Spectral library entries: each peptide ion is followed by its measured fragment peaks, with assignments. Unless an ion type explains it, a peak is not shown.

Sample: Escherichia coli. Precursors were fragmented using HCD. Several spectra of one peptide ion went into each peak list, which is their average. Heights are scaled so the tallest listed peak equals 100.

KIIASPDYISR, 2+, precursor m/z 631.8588
101.108 10 a(1)
136.076 27 Imm-Y
175.119 31 y(1)
242.184 15 b(2)
355.272 10 b(3)
538.298 18 y(4)
750.378 37 y(6)
837.408 39 y(7)
908.446 67 y(8)
1021.531 100 y(9)
1134.616 28 y(10)
Confidence in the match: high